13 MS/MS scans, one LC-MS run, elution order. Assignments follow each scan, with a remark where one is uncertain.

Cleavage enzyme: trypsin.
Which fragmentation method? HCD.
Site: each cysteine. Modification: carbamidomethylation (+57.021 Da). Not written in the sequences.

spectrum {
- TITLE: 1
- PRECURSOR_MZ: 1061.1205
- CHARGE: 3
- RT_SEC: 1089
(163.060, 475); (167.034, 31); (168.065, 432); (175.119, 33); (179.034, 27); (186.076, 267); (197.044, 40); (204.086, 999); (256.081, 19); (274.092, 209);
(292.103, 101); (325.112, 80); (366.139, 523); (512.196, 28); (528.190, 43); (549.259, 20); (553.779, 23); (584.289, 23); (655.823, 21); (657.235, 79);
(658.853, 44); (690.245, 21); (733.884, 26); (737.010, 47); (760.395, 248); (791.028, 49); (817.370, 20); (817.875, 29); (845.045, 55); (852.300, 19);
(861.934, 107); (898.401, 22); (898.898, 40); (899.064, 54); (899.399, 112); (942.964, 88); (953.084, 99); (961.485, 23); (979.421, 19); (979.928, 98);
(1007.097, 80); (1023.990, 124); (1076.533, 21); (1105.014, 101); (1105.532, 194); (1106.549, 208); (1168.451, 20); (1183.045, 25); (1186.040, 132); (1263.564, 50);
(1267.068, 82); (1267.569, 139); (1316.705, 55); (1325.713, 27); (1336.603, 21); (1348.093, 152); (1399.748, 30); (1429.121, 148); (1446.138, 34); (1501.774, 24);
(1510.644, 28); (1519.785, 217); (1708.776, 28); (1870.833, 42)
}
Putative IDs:
- KLNYTLSQGHR carrying about 1865 Da of N-glycan of unsettled composition 90%
Ions assigned: 168.065 ox HexNAc-2H2O; 175.119 y1; 186.076 ox HexNAc-H2O; 204.086 ox HexNAc; 366.139 ox HexHexNAc; 528.190 ox Hex2HexNAc; 584.289 y5; 658.853 Y0++; 737.010 Y5+++; 760.395 Y1++; 861.934 Y2++; 942.964 Y3++; 961.485 y8; 1023.990 Y4++; 1105.014 Y5++; 1316.705 Y0; 1519.785 Y1

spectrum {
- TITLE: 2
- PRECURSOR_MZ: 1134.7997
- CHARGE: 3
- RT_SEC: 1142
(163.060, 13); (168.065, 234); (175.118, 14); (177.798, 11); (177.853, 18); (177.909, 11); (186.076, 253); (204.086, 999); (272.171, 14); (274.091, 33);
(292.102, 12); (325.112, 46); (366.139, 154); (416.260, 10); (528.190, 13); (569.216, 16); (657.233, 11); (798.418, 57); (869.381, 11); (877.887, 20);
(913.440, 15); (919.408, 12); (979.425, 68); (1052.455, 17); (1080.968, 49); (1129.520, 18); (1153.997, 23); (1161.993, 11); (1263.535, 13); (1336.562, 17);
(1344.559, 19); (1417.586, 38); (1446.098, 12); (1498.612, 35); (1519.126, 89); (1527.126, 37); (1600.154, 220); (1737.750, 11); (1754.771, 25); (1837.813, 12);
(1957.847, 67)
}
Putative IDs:
- GYYNQSEDGSHTLQR with an N-glycan of about 1648 Da, composition not settled 90%
Ions assigned: 168.065 ox HexNAc-2H2O; 175.118 y1; 186.076 ox HexNAc-H2O; 204.086 ox HexNAc; 366.139 ox HexHexNAc; 416.260 y3; 528.190 ox Hex2HexNAc; 798.418 y7; 877.887 Y0++; 913.440 y8; 979.425 Y1++; 1052.455 Y1+Fuc++; 1080.968 Y2++; 1129.520 y10; 1153.997 Y2+Fuc++; 1161.993 Y3++; 1754.771 Y0; 1957.847 Y1

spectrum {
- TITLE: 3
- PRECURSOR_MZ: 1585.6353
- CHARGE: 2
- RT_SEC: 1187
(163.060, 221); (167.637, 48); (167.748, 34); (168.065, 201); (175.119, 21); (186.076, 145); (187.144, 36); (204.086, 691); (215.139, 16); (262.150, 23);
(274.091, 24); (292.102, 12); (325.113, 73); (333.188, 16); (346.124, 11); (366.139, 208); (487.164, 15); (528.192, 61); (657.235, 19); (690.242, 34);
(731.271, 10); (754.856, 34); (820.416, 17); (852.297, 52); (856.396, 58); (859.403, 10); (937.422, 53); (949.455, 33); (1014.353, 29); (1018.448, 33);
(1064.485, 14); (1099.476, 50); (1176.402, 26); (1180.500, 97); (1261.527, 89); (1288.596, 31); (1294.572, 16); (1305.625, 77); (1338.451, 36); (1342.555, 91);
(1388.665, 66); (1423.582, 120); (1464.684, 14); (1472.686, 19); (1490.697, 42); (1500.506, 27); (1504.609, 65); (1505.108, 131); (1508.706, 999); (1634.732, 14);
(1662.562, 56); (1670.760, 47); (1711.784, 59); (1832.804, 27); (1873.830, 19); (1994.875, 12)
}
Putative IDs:
- TLTEDEAVNASR plus an N-glycan near 1865 Da; its composition is open 90%
Ions assigned: 168.065 ox HexNAc-2H2O; 175.119 y1; 186.076 ox HexNAc-H2O; 187.144 a2; 204.086 ox HexNAc; 215.139 b2; 262.150 y2; 333.188 y3; 346.124 internal TED; 366.139 ox HexHexNAc; 528.192 ox Hex2HexNAc; 754.856 Y1++; 856.396 Y2++; 859.403 b8; 937.422 Y3++; 1018.448 Y4++; 1099.476 Y5++; 1305.625 Y0; 1508.706 Y1; 1711.784 Y2; 1873.830 Y3

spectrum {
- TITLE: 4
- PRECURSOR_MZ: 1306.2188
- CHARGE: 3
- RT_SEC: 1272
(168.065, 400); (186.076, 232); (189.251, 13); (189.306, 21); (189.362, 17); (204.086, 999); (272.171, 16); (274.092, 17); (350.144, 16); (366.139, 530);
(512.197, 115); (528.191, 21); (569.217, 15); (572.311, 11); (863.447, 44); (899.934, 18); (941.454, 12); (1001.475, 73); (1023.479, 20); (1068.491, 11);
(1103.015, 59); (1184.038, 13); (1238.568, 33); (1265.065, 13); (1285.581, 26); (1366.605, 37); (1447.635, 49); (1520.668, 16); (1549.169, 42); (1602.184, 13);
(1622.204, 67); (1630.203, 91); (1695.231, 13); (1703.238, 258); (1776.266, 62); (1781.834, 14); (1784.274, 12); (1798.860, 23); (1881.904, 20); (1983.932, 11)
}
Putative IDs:
- AIYNVSQCPGHQATPR with an N-glycan of about 2118 Da, composition not settled 90%
Ions assigned: 168.065 ox HexNAc-2H2O; 186.076 ox HexNAc-H2O; 204.086 ox HexNAc; 272.171 y2; 366.139 ox HexHexNAc; 512.197 ox HexHexNAcFuc; 528.191 ox Hex2HexNAc; 572.311 y5; 863.447 y8; 899.934 Y0++; 1001.475 Y1++; 1023.479 y9; 1103.015 Y2++; 1184.038 Y3++; 1238.568 y11; 1265.065 Y4++; 1798.860 Y0

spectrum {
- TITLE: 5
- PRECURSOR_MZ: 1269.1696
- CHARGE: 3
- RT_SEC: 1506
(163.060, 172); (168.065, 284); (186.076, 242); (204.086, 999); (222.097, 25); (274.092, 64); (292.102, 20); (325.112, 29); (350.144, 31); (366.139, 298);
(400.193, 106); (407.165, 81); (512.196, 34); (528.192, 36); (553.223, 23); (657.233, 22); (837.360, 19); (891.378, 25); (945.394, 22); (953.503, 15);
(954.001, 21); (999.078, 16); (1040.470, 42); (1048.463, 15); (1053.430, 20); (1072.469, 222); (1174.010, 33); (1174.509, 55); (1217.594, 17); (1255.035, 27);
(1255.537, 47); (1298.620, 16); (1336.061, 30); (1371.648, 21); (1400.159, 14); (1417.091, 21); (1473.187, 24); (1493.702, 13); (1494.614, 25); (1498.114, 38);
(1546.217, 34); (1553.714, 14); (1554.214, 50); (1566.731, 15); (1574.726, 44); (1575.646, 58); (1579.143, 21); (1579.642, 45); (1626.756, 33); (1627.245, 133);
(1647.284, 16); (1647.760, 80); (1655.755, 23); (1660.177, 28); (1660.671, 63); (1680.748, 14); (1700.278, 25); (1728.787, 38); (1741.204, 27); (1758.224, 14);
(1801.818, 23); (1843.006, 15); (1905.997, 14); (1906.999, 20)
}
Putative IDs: unassigned

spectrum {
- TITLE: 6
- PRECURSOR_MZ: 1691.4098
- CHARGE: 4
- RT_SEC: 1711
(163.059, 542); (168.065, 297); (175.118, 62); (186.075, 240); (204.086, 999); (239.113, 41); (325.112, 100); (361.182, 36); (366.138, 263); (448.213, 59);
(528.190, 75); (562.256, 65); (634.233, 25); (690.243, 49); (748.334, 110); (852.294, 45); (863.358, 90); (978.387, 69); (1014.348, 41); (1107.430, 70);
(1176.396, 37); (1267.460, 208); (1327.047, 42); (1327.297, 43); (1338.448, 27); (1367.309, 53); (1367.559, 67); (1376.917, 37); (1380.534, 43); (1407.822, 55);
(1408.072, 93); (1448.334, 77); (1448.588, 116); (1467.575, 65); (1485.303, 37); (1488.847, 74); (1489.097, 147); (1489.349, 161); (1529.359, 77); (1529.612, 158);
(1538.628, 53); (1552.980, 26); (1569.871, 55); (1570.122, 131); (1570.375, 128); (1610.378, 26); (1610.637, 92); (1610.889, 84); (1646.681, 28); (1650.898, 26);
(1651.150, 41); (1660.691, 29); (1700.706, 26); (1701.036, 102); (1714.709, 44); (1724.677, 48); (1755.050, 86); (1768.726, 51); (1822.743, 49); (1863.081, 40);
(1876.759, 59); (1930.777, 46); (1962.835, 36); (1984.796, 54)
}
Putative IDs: unidentified

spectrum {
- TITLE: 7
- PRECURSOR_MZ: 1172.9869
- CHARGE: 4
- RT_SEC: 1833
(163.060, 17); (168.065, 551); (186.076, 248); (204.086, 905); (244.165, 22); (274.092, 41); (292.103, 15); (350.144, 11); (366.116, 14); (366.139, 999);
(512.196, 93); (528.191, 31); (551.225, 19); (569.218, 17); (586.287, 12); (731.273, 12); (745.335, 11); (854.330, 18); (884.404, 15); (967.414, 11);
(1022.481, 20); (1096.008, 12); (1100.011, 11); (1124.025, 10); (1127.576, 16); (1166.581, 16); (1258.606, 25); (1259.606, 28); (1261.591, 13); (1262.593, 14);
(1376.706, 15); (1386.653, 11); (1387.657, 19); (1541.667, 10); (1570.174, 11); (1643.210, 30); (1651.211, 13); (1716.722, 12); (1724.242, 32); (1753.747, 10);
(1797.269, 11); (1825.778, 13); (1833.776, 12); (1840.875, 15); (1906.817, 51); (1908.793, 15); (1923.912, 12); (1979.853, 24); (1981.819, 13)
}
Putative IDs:
- YLPVNSSLLTSDCSER with an N-glycan of about 2848 Da, composition not settled 90%
Ions assigned: 168.065 ox HexNAc-2H2O; 186.076 ox HexNAc-H2O; 204.086 ox HexNAc; 366.139 ox HexHexNAc; 512.196 ox HexHexNAcFuc; 528.191 ox Hex2HexNAc; 551.225 y4; 854.330 y7; 967.414 y8; 1022.481 Y1++; 1124.025 Y2++; 1840.875 Y0

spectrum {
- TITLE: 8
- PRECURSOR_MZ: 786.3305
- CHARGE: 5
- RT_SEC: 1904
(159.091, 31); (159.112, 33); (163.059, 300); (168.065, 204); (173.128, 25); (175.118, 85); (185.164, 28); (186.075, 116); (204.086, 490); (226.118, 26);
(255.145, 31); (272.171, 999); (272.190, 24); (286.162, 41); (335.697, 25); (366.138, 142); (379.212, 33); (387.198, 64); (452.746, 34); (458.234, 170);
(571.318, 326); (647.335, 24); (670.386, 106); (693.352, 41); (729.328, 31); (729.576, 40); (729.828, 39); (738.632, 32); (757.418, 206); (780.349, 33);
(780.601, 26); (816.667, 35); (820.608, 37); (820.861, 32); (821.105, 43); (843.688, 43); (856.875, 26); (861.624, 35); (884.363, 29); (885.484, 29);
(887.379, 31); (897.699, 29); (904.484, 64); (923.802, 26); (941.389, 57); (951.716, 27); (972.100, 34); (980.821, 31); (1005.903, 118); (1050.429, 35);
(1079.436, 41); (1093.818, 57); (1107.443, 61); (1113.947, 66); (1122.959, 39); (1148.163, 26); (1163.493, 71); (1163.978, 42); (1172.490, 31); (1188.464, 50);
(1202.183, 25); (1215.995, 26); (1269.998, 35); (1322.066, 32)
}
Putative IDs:
- HNN[Glycan:HexNAc2Hex5]DTQHIWESDSNEFSVIADPR 90%
Modified residues: an N-glycan of composition HexNAc2Hex5 on N3 | Error: -1.9 ppm | Cleavages seen: 8 of 22 | Residues the ladder does not order: H1-E15
Ions assigned: 159.091 W immonium; 168.065 ox HexNAc-2H2O; 175.118 y1; 186.075 ox HexNAc-H2O; 204.086 ox HexNAc; 255.145 y2-NH3; 272.171 y2; 286.162 y5++; 335.697 y6++; 366.138 ox HexHexNAc; 379.212 y7++; 387.198 y3; 452.746 y8++; 458.234 y4; 571.318 y5; 670.386 y6; 729.328 Y1++++; 729.576 Y1++++ isotope; 729.828 Y1++++ 2nd isotope; 757.418 y7; 820.608 Y3++++; 820.861 Y3++++ isotope; 821.105 Y3++++ 2nd isotope; 904.484 y8; 972.100 Y1+++; 1093.818 Y3+++

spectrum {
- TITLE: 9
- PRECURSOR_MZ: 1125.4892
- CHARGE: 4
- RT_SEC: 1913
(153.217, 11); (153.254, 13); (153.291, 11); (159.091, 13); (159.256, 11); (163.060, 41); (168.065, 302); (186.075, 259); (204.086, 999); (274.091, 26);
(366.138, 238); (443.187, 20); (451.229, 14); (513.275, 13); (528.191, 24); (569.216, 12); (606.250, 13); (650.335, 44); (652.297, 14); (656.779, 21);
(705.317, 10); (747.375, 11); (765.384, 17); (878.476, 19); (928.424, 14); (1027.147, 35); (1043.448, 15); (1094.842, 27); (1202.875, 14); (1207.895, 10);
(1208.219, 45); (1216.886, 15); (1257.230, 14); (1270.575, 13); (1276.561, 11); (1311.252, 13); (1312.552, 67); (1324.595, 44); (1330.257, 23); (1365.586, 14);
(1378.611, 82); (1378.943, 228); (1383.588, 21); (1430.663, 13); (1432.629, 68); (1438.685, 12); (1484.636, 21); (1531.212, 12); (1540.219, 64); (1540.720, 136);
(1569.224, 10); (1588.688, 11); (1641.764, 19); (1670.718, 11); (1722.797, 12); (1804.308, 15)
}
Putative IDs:
- AEIHGGSLIN[Glycan:HexNAc4Hex5]LTWTAPGDDYDHGTAHK 90%
Modified residues: an N-glycan of composition HexNAc4Hex5 on N10 | Error: -1.4 ppm | Cleavages seen: 12 of 26 | Residues the ladder does not order: A1-H4, G5-S7, N10-T12, P16-D18, Y20-D21, G23-K27
Ions assigned: 159.091 W immonium; 168.065 ox HexNAc-2H2O; 186.075 ox HexNAc-H2O; 204.086 ox HexNAc; 366.138 ox HexHexNAc; 451.229 b4; 513.275 y5; 528.191 ox Hex2HexNAc; 650.335 y6; 652.297 b7; 656.779 y12++; 747.375 b8-H2O; 765.384 b8; 878.476 b9; 928.424 y8; 1027.147 Y1+++; 1043.448 y9; 1094.842 Y2+++; 1202.875 Y4+++; 1312.552 y12; 1365.586 y13-H2O; 1383.588 y13; 1438.685 Y0++; 1484.636 y14; 1540.219 Y1++; 1540.720 Y1++ isotope; 1641.764 Y2++; 1670.718 y15; 1722.797 Y3++

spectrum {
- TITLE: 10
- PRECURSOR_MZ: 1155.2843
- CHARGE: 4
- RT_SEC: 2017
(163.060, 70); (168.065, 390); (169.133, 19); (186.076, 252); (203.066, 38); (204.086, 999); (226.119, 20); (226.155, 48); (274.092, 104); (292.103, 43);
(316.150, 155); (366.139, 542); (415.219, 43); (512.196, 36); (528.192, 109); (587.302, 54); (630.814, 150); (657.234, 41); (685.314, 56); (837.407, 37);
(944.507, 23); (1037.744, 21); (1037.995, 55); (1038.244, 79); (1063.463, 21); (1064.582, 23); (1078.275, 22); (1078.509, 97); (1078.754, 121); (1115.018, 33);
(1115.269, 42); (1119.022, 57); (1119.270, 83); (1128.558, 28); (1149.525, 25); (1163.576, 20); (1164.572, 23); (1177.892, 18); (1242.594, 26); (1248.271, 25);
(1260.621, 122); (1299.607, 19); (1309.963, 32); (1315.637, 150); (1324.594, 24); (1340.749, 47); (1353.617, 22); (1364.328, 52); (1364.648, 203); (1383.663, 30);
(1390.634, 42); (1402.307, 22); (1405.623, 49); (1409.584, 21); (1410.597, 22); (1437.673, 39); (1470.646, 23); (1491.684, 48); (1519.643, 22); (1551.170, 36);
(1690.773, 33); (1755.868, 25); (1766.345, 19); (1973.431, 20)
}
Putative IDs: unidentified

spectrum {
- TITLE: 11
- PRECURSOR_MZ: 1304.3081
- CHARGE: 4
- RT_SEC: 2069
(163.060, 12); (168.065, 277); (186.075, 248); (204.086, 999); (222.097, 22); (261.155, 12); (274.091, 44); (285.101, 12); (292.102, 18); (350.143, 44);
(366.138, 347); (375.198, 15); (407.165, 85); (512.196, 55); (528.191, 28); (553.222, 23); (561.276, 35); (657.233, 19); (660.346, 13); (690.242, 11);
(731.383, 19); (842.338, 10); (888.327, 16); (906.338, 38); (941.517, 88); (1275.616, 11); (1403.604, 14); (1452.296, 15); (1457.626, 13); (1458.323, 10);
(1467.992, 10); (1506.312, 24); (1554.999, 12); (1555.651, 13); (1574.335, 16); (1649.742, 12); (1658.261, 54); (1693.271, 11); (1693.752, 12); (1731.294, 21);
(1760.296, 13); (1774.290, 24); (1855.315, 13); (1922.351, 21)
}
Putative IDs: none found

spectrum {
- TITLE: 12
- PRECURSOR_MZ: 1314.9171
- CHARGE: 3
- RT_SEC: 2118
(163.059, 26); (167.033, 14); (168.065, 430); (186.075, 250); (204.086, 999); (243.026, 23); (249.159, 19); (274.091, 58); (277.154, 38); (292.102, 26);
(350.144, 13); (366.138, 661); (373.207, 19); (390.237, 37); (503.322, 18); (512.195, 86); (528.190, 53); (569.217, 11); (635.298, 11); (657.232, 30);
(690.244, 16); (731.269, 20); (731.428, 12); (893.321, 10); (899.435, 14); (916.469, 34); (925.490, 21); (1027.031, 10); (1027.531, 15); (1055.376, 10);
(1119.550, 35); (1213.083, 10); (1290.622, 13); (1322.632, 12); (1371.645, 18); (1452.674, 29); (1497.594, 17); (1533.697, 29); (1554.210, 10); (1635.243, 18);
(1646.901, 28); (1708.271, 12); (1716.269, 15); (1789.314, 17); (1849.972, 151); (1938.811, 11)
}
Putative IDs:
- YIIILDPAISGNETK, glycosylated (about 2296 Da of glycan, composition uncertain) 90%
Ions assigned: 168.065 ox HexNAc-2H2O; 186.075 ox HexNAc-H2O; 204.086 ox HexNAc; 249.159 a2; 277.154 b2; 366.138 ox HexHexNAc; 390.237 b3; 503.322 b4; 512.195 ox HexHexNAcFuc; 528.190 ox Hex2HexNAc; 635.298 y6; 731.428 b6; 899.435 y9-NH3; 916.469 y9; 925.490 Y1++; 1027.031 Y2++; 1027.531 Y2++ isotope; 1646.901 Y0; 1849.972 Y1

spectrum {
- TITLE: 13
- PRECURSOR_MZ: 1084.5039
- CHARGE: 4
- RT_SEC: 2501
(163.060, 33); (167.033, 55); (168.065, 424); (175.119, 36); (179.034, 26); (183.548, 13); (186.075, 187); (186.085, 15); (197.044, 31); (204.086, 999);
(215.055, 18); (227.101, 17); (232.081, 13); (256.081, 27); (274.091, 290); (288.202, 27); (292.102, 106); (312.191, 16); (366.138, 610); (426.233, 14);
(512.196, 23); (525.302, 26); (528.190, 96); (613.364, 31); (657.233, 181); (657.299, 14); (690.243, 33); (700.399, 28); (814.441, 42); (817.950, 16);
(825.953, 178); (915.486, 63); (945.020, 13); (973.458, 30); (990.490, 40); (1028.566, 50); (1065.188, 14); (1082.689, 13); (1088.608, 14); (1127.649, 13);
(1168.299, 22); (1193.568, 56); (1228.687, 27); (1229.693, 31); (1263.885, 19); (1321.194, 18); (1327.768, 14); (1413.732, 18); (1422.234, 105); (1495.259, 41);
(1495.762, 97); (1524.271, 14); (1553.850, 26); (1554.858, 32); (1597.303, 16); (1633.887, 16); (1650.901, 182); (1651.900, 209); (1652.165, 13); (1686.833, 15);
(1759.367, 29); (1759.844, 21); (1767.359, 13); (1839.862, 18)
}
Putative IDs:
- SN[Glycan:HexNAc3Hex4Fuc1NeuAc1]YTPITNVPPEVTVLTNSPVELR 90%
Modified residues: an N-glycan of composition HexNAc3Hex4Fuc1NeuAc1 on N2 | Error: +0.7 ppm | Cleavages seen: 11 of 23 | Residues the ladder does not order: S1-V9, P11-V13, P20-E22
Ions assigned: 168.065 ox HexNAc-2H2O; 175.119 y1; 186.075 ox HexNAc-H2O; 204.086 ox HexNAc; 227.101 internal PE; 274.091 ox NeuAc-H2O; 288.202 y2; 292.102 ox NeuAc; 312.191 internal TPI; 366.138 ox HexHexNAc; 426.233 internal PITN; 512.196 ox HexHexNAcFuc; 525.302 internal PITNV; 528.190 ox Hex2HexNAc; 613.364 y5; 657.233 ox HexHexNAcNeuAc; 700.399 y6; 814.441 y7; 825.953 y15++; 915.486 y8; 973.458 b9-NH3; 990.490 b9; 1028.566 y9; 1127.649 y10; 1228.687 y11; 1229.693 y11 isotope; 1422.234 Y1++; 1495.259 Y1+Fuc++; 1495.762 Y1+Fuc++ isotope; 1553.850 y14; 1554.858 y14 isotope; 1633.887 y15-NH3; 1650.901 y15; 1651.900 y15 isotope